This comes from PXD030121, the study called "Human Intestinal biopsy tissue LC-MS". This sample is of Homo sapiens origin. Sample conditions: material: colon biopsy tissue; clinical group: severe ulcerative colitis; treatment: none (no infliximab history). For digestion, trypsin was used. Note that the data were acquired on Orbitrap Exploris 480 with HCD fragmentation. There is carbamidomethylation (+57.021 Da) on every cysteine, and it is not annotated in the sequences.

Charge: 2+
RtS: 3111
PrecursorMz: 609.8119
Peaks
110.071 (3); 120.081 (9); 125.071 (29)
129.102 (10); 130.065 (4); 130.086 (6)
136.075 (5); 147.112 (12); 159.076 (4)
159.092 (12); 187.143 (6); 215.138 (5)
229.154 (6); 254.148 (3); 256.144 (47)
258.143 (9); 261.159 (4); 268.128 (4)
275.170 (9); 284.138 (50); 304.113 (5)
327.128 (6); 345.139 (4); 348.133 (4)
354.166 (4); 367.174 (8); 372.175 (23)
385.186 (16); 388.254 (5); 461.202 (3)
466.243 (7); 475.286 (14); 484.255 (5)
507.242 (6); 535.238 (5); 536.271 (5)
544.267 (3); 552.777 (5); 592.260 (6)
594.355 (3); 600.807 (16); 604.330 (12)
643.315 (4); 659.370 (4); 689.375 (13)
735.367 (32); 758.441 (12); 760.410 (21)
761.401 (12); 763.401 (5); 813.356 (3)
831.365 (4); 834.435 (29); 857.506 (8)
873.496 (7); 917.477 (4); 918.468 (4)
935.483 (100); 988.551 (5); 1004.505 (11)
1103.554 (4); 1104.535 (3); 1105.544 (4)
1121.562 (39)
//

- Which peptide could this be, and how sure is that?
  PWTVMESLQK
Reliability: 99%

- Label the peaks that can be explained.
  147.112 [y(1)] | 275.170 [y(2)] | 388.254 [y(3)] | 475.286 [y(4)] | 604.330 [y(5)] | 735.367 [y(6)] | 834.435 [y(7)] | 935.483 [y(8)] | 1121.562 [y(9)] | 284.138 [b(2)] | 385.186 [b(3)] | 484.255 [b(4)] | 831.365 [b(7)] | 129.102 [y(1)-H2O] | 130.086 [y(1)-NH3] | 258.143 [y(2)-NH3] | 917.477 [y(8)-H2O] | 1103.554 [y(9)-H2O] | 1104.535 [y(9)-NH3] | 552.777 [y(9)-NH3^2+] | 367.174 [b(3)-H2O] | 466.243 [b(4)-H2O] | 813.356 [b(7)-H2O] | 256.144 [a(2)] | 600.807 [p-H2O^2+] | 461.202 [int. TVME] | 159.092 [W immonium] | 1105.544 [y(9)-NH3 13C]

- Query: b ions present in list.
  b2, b3, b4 and b7.

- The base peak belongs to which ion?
  m/z 935.483 is identified as y(8), representing the last 8 residues (TVMESLQK), charge 1+.